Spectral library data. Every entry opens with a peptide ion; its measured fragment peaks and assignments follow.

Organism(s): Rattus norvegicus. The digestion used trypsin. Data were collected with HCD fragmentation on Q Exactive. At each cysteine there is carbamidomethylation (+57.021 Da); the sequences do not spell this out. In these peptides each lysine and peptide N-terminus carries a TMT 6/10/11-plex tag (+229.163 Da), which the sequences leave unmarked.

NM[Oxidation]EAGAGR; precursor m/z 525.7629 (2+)
112.088	19	immonium R-17
115.087	12	?
116.071	13	?
158.092	48	y1-17
172.108	15	?
175.119	65	y1
215.114	40	y2-17
230.170	53	cleaved tag
273.212	12	?
286.151	14	y3-17
316.218	96	a1
343.172	13	y4-17
344.213	38	b1
360.198	12	y4
415.218	10	?
427.249	15	b2-64
431.236	65	y5
444.242	32	?
450.746	113	?
458.245	84	?
484.759	21	?
485.251	46	?
493.764	999	precursor-64^2
502.282	20	?
516.756	10	precursor-18^2
518.252	36	?
528.298	10	?
542.267	15	y6-18
556.292	50	b3-64
560.279	23	y6
620.291	12	b3
627.330	19	b4-64
643.315	28	y7-64
684.351	59	b5-64
727.392	18	?
748.348	13	b5
755.388	48	b6-64
757.358	31	?
812.416	24	?
814.380	23	?
829.396	43	?
830.398	54	?
831.405	102	?
832.403	115	?
Match probability: 99%

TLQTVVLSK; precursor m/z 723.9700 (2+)
120.081	25	?
173.149	138	?
186.153	71	?
227.103	395	?
230.170	756	cleaved tag
255.097	342	?
272.124	26	?
284.196	35	?
287.192	46	?
303.223	59	a1
331.218	300	b1
338.136	43	?
356.145	587	?
366.129	54	?
376.276	522	y1
384.140	999	?
400.275	41	?
400.541	42	?
400.566	39	?
416.308	62	a2
444.301	217	b2
451.219	24	?
463.308	268	y2
469.229	101	?
479.214	24	?
487.307	24	?
497.224	172	?
505.318	385	?
544.366	50	a3
554.246	516	?
572.359	234	b3
576.391	270	y3
604.386	358	?
639.335	57	?
645.413	51	a4
655.399	22	b4-18
667.331	72	?
673.408	260	b4
675.459	245	y4
701.953	83	?
714.965	82	precursor-18^2
715.456	66	precursor-17^2
717.470	494	?
728.451	40	?
744.482	63	a5
754.466	45	b5-18
772.477	210	b5
774.526	107	y5
830.557	98	?
871.545	255	b6
875.576	173	y6
887.575	421	?
984.629	148	b7
986.608	44	y7-17
1000.659	200	?
1003.635	85	y7
1071.663	41	b8
1089.672	41	?
1116.717	71	y8
1217.764	53	?
1274.799	26	?
1290.805	42	?
1291.819	170	?
1292.813	344	?
Match probability: 99%

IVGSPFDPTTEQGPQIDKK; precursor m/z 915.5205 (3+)
108.217	24	?
108.794	23	?
114.190	25	?
153.628	28	?
159.684	30	?
171.113	42	?
172.312	29	?
173.149	30	?
178.221	132	?
178.231	798	?
181.097	42	?
186.152	43	?
230.170	999	cleaved tag
231.097	42	int. TE
232.089	35	?
258.237	36	?
264.134	61	?
315.259	319	a1
332.857	37	?
342.270	50	?
343.230	59	?
343.253	622	b1
360.154	252	int. PFD
367.270	182	y2^2
376.275	185	y1
442.322	340	b2
499.344	271	b3
557.261	45	?
558.382	217	a4
568.366	47	b4-18
576.410	58	?
578.416	116	?
586.376	676	b4
593.881	179	y6^2
617.645	40	?
622.391	142	y7^2
733.534	371	y2
747.788	41	?
791.419	38	?
795.184	36	?
802.506	37	a6
830.497	212	b6
848.560	172	y3
892.009	49	y12-17^2
892.500	59	?
900.517	275	y12^2
945.522	947	b7
961.643	45	y4
962.640	53	y4 M+1
1032.620	42	?
1186.755	209	y6
1243.776	219	y7
1354.809	70	y8-17
1472.285	40	?
1628.877	51	?
1645.896	42	?
1837.554	47	?
1888.516	41	?
Match probability: 99%

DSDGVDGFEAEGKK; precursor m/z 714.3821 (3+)
102.055	70	immonium E
110.071	193	?
120.081	404	immonium F
173.150	130	?
175.157	65	?
230.170	999	cleaved tag
273.212	80	?
313.161	118	?
345.197	254	b1
367.229	63	?
376.275	397	y1
386.678	287	?
395.781	391	y3^2
400.835	71	?
422.197	71	?
430.710	179	?
432.229	98	b2
486.226	170	?
490.320	88	?
495.821	305	y5^2
521.745	68	?
547.256	656	b3
560.342	94	y6^2
601.294	196	?
604.277	108	b4
625.315	70	?
636.436	80	?
662.387	610	y8^2
675.351	119	a5
686.386	79	?
691.359	72	?
703.344	153	b5
708.382	216	precursor-18^3
719.902	130	y9^2
790.556	186	y3
797.945	263	y11^2
818.372	611	b6
823.413	74	?
836.516	64	?
843.385	74	?
875.393	222	b7
883.431	77	b13^2
892.443	78	?
898.974	132	y13^2
919.595	67	y4
952.456	71	?
956.488	147	?
984.001	149	?
985.003	174	?
990.635	112	y5
992.508	469	?
993.512	708	?
1022.462	124	b8
1119.677	104	y6
1151.507	137	b9
1166.633	77	?
1168.650	163	?
1222.536	81	b10
1251.530	76	?
1438.784	119	y9
1439.767	85	?
1440.760	87	?
1826.877	73	?
1832.900	102	?
Match probability: 99%

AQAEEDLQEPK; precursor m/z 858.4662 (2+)
173.149	46	?
176.159	34	?
178.225	95	?
178.234	37	?
186.152	48	?
188.159	45	?
201.086	12	int. AE
230.170	762	cleaved tag
245.077	13	int. ED
273.212	172	a1
301.207	291	b1
315.201	35	?
316.200	26	?
318.212	33	?
319.210	36	?
374.117	17	int. EED
376.275	129	y1
386.258	14	?
401.270	81	a2
429.265	297	b2
445.157	29	int. AEED
472.306	69	a3
473.328	999	y2
500.302	168	b3
584.360	98	y3-18
601.351	56	a4
602.369	91	y3
629.345	200	b4
712.419	15	y4-18
713.403	38	y4-17
730.428	44	y4
758.388	101	b5
775.411	17	?
801.427	16	?
802.431	17	?
843.513	103	y5
849.959	62	?
855.402	14	b6-18
873.414	588	b6
958.520	40	?
959.531	46	?
986.500	152	b7
1003.519	65	?
1086.561	47	a8
1087.570	83	?
1097.538	13	b8-17
1114.555	168	b8
1115.558	192	b8 M+1
1215.592	16	?
1216.605	61	?
1217.624	16	?
1226.572	15	b9-17
1243.594	122	b9
1244.601	207	?
1287.662	14	y9
1288.660	34	?
1416.714	12	?
1487.755	35	?
1541.781	15	?
1544.774	15	?
1558.794	46	?
1559.791	68	?
1561.809	54	?
1562.794	64	?
Match probability: 99%